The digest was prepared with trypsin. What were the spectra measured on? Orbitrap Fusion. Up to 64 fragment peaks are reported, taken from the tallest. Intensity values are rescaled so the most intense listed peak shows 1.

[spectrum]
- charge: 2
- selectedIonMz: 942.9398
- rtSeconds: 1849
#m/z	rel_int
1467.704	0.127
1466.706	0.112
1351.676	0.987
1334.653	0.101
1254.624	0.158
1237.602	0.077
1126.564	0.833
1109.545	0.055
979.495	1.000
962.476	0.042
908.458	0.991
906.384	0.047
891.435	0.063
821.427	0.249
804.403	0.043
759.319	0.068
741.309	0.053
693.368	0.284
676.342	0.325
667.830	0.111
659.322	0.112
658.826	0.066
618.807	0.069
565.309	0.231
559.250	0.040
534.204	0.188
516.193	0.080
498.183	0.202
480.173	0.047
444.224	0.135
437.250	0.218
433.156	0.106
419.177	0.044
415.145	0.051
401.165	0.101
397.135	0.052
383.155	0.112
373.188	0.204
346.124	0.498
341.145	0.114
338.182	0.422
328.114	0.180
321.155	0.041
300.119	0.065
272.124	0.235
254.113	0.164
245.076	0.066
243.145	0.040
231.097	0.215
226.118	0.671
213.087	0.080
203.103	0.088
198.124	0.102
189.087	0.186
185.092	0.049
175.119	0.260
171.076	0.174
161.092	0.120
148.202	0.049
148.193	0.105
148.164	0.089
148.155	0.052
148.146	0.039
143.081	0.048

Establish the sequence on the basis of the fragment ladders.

The precursor at m/z 942.9398 with charge 2+ has a neutral mass of 1883.865 Da.

Reading from the C-terminal end, the y series starts at water plus a proton (19.018):
y1 175.119: +156.101 = R
y2 338.182: +163.063 = Y
y3 437.250: +99.068 = V
y4 565.309: +128.059 = Q
y5 693.368: +128.059 = Q
y6 821.427: +128.059 = Q
y7 908.458: +87.031 = S
y8 979.495: +71.037 = A
y9 1126.564: +147.069 = F
y10 1254.624: +128.060 = Q
y11 1351.676: +97.052 = P
y12 1466.706: +115.030 = D
Beyond the last y ion, up to the whole peptide (MH+): 418.17 = residues not identified by this step

b ladder, read from the N-terminal end, beginning with a proton (1.007):
b2 189.087: +188.080 = possibly G + M, or S + T (order not shown)
b4 419.177: +230.090 = possibly E + T, or M + V (order not shown)
b5 534.204: +115.027 = D
b7 759.319: +225.115 = possibly P + Q (order not shown)
b8 906.384: +147.065 = F

Putting the steps together: [188.080 Da][230.090 Da]DPQFASQQQVYR. This is not a full sequence.

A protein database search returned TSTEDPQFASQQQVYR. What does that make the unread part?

188.080 Da is TS, whose residues add up to 188.080.
230.090 Da is TE, whose residues add up to 230.090.
Its calculated mass is 1883.865 Da, and the precursor gives 1883.865.

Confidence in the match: 0.99
Annotation: 161.092 a2, 171.076 b2-H2O, 175.119 y1, 185.092 internal DP-CO, 189.087 b2, 198.124 internal PQ-CO, 203.103 internal TE-CO, 213.087 internal DP, 226.118 internal PQ, 231.097 internal TE, 245.076 internal ED, 272.124 b3-H2O, 321.155 y2-NH3, 328.114 internal TED-H2O, 338.182 y2, 341.145 internal DPQ, 346.124 internal TED, 373.188 internal PQF, 401.165 b4-H2O, 419.177 b4, 433.156 internal STED, 437.250 y3, 444.224 internal PQFA, 516.193 b5-H2O, 534.204 b5, 565.309 y4, 618.807 y10-H2O++, 667.830 y11-NH3++, 676.342 y11++, 693.368 y5, 741.309 b7-H2O, 759.319 b7, 804.403 y6-NH3, 821.427 y6, 891.435 y7-NH3, 906.384 b8, 908.458 y7, 962.476 y8-NH3, 979.495 y8, 1109.545 y9-NH3, 1126.564 y9, 1237.602 y10-NH3, 1254.624 y10, 1334.653 y11-NH3, 1351.676 y11, 1466.706 y12, 1467.704 y12 M+1